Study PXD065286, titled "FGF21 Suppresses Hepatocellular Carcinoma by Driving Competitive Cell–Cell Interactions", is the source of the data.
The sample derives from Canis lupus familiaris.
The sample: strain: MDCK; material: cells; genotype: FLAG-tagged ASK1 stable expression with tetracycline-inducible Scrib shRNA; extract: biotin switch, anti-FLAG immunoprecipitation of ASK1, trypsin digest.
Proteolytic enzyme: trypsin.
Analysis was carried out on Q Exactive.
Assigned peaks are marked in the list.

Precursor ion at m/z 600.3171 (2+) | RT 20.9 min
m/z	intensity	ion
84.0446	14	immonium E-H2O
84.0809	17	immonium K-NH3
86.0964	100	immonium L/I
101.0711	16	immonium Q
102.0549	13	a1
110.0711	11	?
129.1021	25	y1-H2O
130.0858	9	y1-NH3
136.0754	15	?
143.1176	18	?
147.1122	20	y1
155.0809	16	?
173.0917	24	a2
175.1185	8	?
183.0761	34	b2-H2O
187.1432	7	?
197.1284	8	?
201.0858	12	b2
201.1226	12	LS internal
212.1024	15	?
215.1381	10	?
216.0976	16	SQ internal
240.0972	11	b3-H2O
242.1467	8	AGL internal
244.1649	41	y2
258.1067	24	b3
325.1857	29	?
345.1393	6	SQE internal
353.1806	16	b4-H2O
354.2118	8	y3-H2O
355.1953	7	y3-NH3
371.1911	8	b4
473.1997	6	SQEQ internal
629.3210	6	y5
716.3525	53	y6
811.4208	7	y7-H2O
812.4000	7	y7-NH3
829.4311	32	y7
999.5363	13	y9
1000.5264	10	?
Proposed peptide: EAGLLSQEQPK (firm, 99%)
Modifications: none; Elemental formula: C51H86N14O19; Theoretical neutral mass: 1198.6194 Da; Mass error: +0.2 ppm; Share of listed intensity explained: 80%; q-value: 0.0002; Organism: Canis lupus; Order taken from the database: E1-A2, Q7-Q9